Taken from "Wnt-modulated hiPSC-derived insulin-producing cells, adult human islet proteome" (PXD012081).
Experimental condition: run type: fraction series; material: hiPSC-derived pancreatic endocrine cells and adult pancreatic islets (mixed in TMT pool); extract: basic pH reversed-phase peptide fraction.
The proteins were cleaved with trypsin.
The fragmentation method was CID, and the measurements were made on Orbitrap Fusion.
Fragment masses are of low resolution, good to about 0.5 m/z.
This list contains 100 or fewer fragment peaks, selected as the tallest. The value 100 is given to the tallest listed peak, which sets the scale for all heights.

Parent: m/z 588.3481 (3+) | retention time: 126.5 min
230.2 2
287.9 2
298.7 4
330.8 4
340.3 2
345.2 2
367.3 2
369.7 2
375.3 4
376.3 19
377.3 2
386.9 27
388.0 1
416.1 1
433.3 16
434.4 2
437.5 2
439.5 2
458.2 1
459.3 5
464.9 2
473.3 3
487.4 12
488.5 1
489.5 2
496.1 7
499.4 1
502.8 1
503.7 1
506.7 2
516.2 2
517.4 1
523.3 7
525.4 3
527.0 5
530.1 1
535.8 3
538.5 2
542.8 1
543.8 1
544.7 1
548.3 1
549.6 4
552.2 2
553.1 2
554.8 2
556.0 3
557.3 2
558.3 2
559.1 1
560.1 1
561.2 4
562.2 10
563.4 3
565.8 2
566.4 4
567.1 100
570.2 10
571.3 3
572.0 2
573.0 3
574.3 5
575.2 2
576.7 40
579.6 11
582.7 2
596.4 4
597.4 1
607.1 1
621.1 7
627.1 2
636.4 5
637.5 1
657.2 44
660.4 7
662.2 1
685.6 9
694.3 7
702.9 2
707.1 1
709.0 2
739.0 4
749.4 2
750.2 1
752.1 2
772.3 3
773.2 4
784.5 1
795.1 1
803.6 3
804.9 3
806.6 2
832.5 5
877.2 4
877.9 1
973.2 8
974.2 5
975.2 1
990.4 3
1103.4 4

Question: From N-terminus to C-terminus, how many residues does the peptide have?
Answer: Number of residues: 11.

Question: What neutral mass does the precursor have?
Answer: It comes to 1762.022 Da, via (m/z − 1.00728) × 3.

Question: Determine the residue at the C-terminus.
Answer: K, that is, lysine.

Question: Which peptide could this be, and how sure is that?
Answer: {"[TMT6plex]-YGSVIQLLHM[Oxidation]K[TMT6plex]": "high"}

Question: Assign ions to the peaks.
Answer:
- y(9)++, 657.2
- y(1), 376.3
- b(10)-H2O++ or y(10)++, 685.6
- b(9)++, 621.1
- b(10)++, 694.3
- y(3), 660.4
- y(2), 523.3
- b(4), 636.4
- b(5)++, 375.3
- b(5), 749.4
- y(1) isotope, 377.3
- b(4) isotope, 637.5
- b(5) isotope, 750.2

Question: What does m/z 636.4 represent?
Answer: For m/z 636.4, the assignment is b(4): the first 4 residues (YGSV), charge 1+.